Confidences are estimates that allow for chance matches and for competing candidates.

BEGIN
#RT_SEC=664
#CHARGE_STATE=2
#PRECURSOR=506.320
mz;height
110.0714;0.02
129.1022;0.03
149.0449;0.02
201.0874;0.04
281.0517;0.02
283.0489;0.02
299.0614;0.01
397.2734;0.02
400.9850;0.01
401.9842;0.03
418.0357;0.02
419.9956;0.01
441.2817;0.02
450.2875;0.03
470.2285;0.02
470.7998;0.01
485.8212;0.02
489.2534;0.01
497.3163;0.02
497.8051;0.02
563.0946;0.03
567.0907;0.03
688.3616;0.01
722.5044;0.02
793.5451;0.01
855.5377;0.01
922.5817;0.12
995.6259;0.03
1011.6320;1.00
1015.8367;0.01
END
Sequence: RPIKKVAEA
Match confidence: 98%
Also possible: none close
Chemical formula: C45H82N14O12
Theoretical neutral mass: 1010.6237 Da
Bonds covered: 4 of 8
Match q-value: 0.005
Organism: Homo sapiens
Neutral mass: 1010.625 Da
Assigned peaks: {"y2-H2O": 201.0874, "b7^2": 397.2734, "precursor-H2O^2": 497.3163, "precursor-NH3^2": 497.8051, "b6": 722.5044, "b7": 793.5451, "y8": 855.5377, "b8": 922.5817, "precursor": 1011.6320}

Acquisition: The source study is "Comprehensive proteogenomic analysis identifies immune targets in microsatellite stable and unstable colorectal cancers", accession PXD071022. The sample under study is from Homo sapiens. Conditions of this sample: material: primary tumor tissue (colon); clinical group: colorectal adenocarcinoma; extract: HLA class I peptides (W6/32 immunoprecipitation). Protease digestion: not performed. Data acquired on Orbitrap Ascend.